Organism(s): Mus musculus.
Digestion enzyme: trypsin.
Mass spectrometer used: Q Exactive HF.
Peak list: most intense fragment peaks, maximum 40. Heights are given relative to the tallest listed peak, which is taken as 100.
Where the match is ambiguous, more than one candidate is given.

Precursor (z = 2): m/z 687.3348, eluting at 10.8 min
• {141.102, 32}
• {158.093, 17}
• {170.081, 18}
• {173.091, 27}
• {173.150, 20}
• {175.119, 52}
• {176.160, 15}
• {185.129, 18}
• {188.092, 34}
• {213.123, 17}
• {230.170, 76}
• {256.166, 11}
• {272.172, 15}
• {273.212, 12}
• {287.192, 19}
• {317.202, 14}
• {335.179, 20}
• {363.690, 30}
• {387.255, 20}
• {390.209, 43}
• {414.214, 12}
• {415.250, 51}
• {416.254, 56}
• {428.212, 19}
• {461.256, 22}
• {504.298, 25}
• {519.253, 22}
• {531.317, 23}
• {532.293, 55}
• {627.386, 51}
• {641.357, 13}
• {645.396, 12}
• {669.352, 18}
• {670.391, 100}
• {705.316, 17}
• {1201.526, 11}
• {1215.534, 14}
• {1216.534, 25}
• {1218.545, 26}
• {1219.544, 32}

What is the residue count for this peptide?
It has 12 residues.

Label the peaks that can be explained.
175.119: y1
390.209: y4
519.253: y5
705.316: y7
317.202: b1
461.256: b3
532.293: b4
669.352: b5
363.690: b6++
428.212: b7++
158.093: y1-NH3
504.298: a4
641.357: a5
230.170: intact tag

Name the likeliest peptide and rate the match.
[TMT6plex]-SSGAHGEEGSAR (very high, 99%)

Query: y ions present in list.
y1, y4, y5 and y7.

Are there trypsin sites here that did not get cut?
No missed sites.